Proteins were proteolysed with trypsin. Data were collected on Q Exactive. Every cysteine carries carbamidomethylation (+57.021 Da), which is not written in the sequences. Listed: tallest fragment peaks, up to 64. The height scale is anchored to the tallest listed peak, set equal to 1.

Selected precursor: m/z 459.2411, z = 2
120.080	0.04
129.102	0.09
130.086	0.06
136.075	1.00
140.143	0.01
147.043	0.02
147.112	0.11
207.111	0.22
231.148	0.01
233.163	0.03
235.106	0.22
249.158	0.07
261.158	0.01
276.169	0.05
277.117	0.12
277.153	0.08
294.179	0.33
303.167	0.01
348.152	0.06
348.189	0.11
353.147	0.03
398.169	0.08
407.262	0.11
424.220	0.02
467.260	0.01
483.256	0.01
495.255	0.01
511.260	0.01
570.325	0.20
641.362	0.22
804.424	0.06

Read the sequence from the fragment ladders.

The 2+ precursor ion, m/z 459.2411, has neutral mass 916.468 Da.

The y ions, taken from the C-terminus, build up from water plus a proton (19.018):
y1 147.112: +128.094 = K
y2 294.179: +147.067 = F
y3 407.262: +113.083 = L/I
y4 570.325: +163.063 = Y
y5 641.362: +71.037 = A
y6 804.424: +163.062 = Y
From the end of the y ladder to the whole peptide (MH+): 113.05 = A with the terminal +42.01

b ladder as read from the N-terminus, with a proton (1.007) as the base:
b2 277.117: +276.110 = a gap that could be E + F
b3 348.152: +71.035 = A

[Acetyl]-AYAYLFK, calculated mass 916.469 Da, is the peptide that was matched. Caveat: nothing in these steps tells L from I.

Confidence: 99%
Peak labels:
y1: 147.112
y2: 294.179
y3: 407.262
y4: 570.325
y5: 641.362
y6: 804.424
b2: 277.117
b3: 348.152
y1-H2O: 129.102
y1-NH3: 130.086
y2-H2O: 276.169
y2-NH3: 277.153
int. YA-CO: 207.111
int. LF-CO: 233.163
int. YA: 235.106
int. LF: 261.158
int. AYL: 348.189
int. YAY: 398.169
int. YLF: 424.220
int. AYLF: 495.255
imm(F): 120.080
imm(Y): 136.075